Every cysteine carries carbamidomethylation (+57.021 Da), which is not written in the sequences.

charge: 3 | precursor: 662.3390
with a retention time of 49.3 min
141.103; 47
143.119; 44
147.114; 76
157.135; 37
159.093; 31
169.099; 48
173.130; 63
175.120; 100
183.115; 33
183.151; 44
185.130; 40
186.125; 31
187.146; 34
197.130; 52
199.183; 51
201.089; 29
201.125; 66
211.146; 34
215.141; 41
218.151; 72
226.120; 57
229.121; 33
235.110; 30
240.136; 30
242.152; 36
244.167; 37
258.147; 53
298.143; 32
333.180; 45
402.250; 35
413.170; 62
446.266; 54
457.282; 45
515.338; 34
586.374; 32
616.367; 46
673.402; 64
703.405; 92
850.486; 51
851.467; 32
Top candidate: VGNPAEDFGTFFSAVIDAK, strong
Elemental formula: C91H133N21O29; Mass error: +18.8 ppm; Explained intensity: 34%; Precursor neutral mass: 1983.995 Da; Residues the ladder does not order: V1-F12, A14-V15
What each peak is: {"y7": 703.41, "y1": 147.11, "y2": 218.15, "y2-NH3": 201.13, "int. PAED": 413.17, "y4": 446.27, "int. SAV": 258.15, "y6": 616.37, "y3": 333.18, "int. PAE": 298.14, "int. SAV-H2O": 240.14}

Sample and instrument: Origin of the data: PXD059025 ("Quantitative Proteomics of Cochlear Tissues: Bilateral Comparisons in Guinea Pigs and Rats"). The study covers Rattus norvegicus and Cavia porcellus. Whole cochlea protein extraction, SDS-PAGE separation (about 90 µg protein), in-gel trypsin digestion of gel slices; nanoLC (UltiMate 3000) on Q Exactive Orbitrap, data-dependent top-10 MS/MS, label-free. Experimental condition: run type: fraction series; material: cochlea (whole tissue); health: healthy; extract: SDS-PAGE in-gel trypsin digest; fraction: gel slice 4. Digestion enzyme: trypsin. Spectra were recorded on Q Exactive using HCD fragmentation.